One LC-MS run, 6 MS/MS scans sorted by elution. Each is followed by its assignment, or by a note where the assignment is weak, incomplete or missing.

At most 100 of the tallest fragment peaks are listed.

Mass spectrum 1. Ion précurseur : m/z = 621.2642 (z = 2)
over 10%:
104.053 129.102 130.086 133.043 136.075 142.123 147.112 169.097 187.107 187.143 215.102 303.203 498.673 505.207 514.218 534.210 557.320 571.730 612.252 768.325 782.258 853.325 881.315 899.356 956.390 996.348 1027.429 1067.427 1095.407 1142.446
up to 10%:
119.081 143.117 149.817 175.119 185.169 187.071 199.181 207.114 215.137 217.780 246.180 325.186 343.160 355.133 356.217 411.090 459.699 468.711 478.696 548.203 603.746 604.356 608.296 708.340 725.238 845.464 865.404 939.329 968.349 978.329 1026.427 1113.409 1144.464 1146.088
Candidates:
#1 VDAGMC(cam)GPEGVK with a sodium ion in place of a proton (+21.982 Da) (unlocalised) - 90%
Taxon: Salmo salar
Matched peaks:
- 147.112: y1+
- 246.180: y2+
- 303.203: y3+
- 608.296: y6+
- 768.325: y7+
- 956.390: y9+
- 478.696: y9++
- 1027.429: y10+
- 514.218: y10++
- 1142.446: y11+
- 571.730: y11++
- 215.102: b2+
- 343.160: b4+
- 939.329: b9+
- 996.348: b10+
- 1095.407: b11+
- 129.102: y1-H2O+
- 130.086: y1-NH3+
- 505.207: y10-H2O++
- 978.329: b10-H2O+
- 187.107: a2+
- 968.349: a10+
- 1067.427: a11+
- 612.252: precursor-H2O++
- 187.071: DA internal
- 104.053: immonium M
- 133.043: immonium C(cam)

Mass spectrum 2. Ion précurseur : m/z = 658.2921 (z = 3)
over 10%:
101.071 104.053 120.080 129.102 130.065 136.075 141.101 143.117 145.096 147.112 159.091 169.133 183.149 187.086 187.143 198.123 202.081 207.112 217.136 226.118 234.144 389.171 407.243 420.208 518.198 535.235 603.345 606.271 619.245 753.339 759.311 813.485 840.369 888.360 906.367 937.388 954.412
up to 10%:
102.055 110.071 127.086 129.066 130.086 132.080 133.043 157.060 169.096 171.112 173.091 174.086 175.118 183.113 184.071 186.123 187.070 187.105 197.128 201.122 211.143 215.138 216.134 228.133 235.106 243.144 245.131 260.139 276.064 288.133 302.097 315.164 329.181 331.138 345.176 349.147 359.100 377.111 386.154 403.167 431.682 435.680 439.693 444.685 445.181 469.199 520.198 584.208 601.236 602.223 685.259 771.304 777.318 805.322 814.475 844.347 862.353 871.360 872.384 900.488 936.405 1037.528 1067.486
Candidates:
#1 GK(cam)C(cam)DTWTINSFADGESK - 35%
#2 (cam)-GKC(cam)DTWTINSFADGESK - 35%
Too few site-determining ions to place the modification firmly.
Matched peaks (top candidate):
- 147.112: y1+
- 234.144: y2+
- 420.208: y4+
- 535.235: y5+
- 606.271: y6+
- 753.339: y7+
- 840.369: y8+
- 954.412: y9+
- 243.144: b2+
- 518.198: b4+
- 619.245: b5+
- 805.322: b6+
- 403.167: b6++
- 906.367: b7+
- 129.102: y1-H2O+
- 130.086: y1-NH3+
- 216.134: y2-H2O+
- 345.176: y3-H2O+
- 173.091: y3-H2O++
- 936.405: y9-H2O+
- 937.388: y9-NH3+
- 469.199: y9-NH3++
- 226.118: b2-NH3+
- 601.236: b5-H2O+
- 602.223: b5-NH3+
- 888.360: b7-H2O+
- 444.685: b7-H2O++
- 445.181: b7-NH3++
- 174.086: NS-CO internal
- 184.071: NS-H2O internal
- 187.070: AD internal
- 187.143: TI-CO internal
- 197.128: TI-H2O internal
- 202.081: NS internal
- 207.112: SF-CO internal
- 215.138: TI internal
- 228.133: IN internal
- 235.106: SF internal
- 260.139: TW-CO internal
- 276.064: C(cam)D internal
- 288.133: TW internal
- 302.097: DGE internal
- 315.164: INS internal
- 329.181: TIN internal
- 331.138: NSF-H2O internal
- 349.147: NSF internal
- 359.100: C(cam)DT-H2O internal
- 377.111: C(cam)DT internal
- 102.055: immonium E
- 120.080: immonium F
- 133.043: immonium C(cam)
- 159.091: immonium W

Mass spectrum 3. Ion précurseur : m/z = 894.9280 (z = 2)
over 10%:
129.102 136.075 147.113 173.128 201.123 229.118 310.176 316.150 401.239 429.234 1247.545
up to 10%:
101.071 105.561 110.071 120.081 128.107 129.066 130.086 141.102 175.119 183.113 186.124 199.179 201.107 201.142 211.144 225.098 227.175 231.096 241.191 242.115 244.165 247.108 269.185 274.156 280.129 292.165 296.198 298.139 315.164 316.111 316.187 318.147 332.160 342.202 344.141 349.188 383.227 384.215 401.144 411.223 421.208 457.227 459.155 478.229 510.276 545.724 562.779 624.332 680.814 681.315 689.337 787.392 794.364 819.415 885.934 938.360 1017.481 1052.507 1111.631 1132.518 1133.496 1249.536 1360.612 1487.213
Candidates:
#1 SIDLLDDTEYK(cam)EYK - 70%
#2 SIDLLDDTEYKE(cam)YK - 5%
Too few site-determining ions to place the modification firmly.
Matched peaks (top candidate):
- 147.113: y1+
- 310.176: y2+
- 624.332: y4+
- 787.392: y5+
- 1017.481: y7+
- 1132.518: y8+
- 1247.545: y9+
- 1360.612: y10+
- 680.814: y10++
- 201.123: b2+
- 316.150: b3+
- 429.234: b4+
- 129.102: y1-H2O+
- 130.086: y1-NH3+
- 292.165: y2-H2O+
- 421.208: y3-H2O+
- 183.113: b2-H2O+
- 298.139: b3-H2O+
- 411.223: b4-H2O+
- 173.128: a2+
- 401.239: a4+
- 885.934: precursor-H2O++
- 199.179: LL-CO internal
- 227.175: LL internal
- 229.118: ID internal
- 231.096: TE internal
- 315.164: K(cam)E internal
- 342.202: IDL internal
- 349.188: YK(cam) internal
- 457.227: DLLD internal
- 478.229: EYK(cam) internal
- 136.075: immonium Y
- 681.315: y10++ isotope

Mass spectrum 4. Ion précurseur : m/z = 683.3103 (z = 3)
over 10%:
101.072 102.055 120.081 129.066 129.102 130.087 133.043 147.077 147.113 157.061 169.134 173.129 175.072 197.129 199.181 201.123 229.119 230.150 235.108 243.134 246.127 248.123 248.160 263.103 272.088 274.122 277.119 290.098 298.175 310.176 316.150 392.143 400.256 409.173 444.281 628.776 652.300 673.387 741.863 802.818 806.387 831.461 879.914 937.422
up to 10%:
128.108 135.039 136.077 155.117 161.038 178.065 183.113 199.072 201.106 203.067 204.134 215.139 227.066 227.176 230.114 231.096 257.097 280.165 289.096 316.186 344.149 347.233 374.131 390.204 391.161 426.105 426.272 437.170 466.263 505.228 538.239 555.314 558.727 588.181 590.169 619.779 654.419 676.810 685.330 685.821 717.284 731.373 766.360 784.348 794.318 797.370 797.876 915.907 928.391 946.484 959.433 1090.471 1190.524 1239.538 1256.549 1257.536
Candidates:
#1 SSDFELLC(cam)QDGTTQPVTK and a sodium ion in place of a proton (+21.982 Da), position not fixed by the fragments - 90%
Matched peaks:
- 147.113: y1+
- 248.160: y2+
- 347.233: y3+
- 444.281: y4+
- 673.387: y6+
- 831.461: y8+
- 1256.549: y11+
- 628.776: y11++
- 685.330: y12++
- 741.863: y13++
- 806.387: y14++
- 879.914: y15++
- 937.422: y16++
- 175.072: b2+
- 290.098: b3+
- 437.170: b4+
- 129.102: y1-H2O+
- 130.087: y1-NH3+
- 230.150: y2-H2O+
- 426.272: y4-H2O+
- 555.314: y5-NH3+
- 1239.538: y11-NH3+
- 619.779: y11-H2O++
- 676.810: y12-NH3++
- 797.370: y14-H2O++
- 797.876: y14-NH3++
- 157.061: b2-H2O+
- 272.088: b3-H2O+
- 147.077: a2+
- 409.173: a4+
- 169.134: PV-CO internal
- 173.129: VT-CO internal
- 183.113: VT-H2O internal
- 197.129: PV internal
- 199.181: LL-CO internal
- 201.123: VT internal
- 203.067: SD internal
- 215.139: EL-CO internal
- 227.176: LL internal
- 230.114: TQ internal
- 235.108: DF-CO internal
- 243.134: EL internal
- 246.127: LC(cam)-CO internal
- 263.103: DF internal
- 274.122: LC(cam) internal
- 277.119: FE internal
- 280.165: PVT-H2O internal
- 289.096: C(cam)Q internal
- 298.175: PVT internal
- 390.204: FEL internal
- 392.143: DFE internal
- 426.105: C(cam)QD(na) internal
- 505.228: DFEL internal
- 101.072: immonium Q
- 102.055: immonium E
- 120.081: immonium F
- 133.043: immonium C(cam)

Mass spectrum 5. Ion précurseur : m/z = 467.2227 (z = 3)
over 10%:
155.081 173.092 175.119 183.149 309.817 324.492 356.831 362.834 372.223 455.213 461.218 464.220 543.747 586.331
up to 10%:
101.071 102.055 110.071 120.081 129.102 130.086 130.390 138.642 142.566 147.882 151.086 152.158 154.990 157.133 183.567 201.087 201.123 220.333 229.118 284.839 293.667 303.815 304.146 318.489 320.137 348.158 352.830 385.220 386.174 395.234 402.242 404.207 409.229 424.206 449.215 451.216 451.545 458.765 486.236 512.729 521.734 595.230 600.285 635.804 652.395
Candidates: unidentified

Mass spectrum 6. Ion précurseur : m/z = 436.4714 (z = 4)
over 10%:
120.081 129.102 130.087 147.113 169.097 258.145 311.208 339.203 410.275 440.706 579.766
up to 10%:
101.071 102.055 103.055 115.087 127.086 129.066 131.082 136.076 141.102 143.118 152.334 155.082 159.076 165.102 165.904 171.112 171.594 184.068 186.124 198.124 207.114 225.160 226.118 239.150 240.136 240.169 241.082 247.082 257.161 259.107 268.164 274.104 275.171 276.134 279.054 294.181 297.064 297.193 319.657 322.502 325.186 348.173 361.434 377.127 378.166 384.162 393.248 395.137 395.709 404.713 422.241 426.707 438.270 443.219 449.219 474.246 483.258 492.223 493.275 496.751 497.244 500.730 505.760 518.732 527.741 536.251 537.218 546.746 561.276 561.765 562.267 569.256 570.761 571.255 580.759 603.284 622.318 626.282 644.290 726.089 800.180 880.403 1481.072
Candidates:
#1 LGPAVFSADIQEAFQK with a sodium ion in place of a proton (+21.982 Da); the site is not settled - 90%
Matched peaks:
- 147.113: y1+
- 275.171: y2+
- 422.241: y3+
- 493.275: y4+
- 622.318: y5+
- 500.730: y8++
- 536.251: y9++
- 579.766: y10++
- 171.112: b2+
- 268.164: b3+
- 339.203: b4+
- 438.270: b5+
- 880.403: b9+
- 129.102: y1-H2O+
- 130.087: y1-NH3+
- 257.161: y2-H2O+
- 258.145: y2-NH3+
- 492.223: y8-NH3++
- 527.741: y9-NH3++
- 570.761: y10-H2O++
- 571.255: y10-NH3++
- 143.118: a2+
- 240.169: a3+
- 311.208: a4+
- 410.275: a5+
- 127.086: GP-CO internal
- 131.082: SA-CO internal
- 141.102: PA-CO internal
- 155.082: GP internal
- 159.076: SA internal
- 169.097: PA internal
- 226.118: GPA internal
- 276.134: FQ internal
- 325.186: GPAV internal
- 101.071: immonium Q
- 102.055: immonium E
- 120.081: immonium F

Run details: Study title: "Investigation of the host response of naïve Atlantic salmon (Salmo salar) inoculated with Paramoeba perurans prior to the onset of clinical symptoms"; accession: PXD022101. The material is from Salmo salar. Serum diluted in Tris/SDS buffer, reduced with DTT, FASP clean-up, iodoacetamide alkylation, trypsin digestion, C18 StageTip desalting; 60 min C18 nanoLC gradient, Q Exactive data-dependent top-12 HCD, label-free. Sample conditions: material: blood serum. Enzyme: trypsin. Acquisition: HCD on Q Exactive.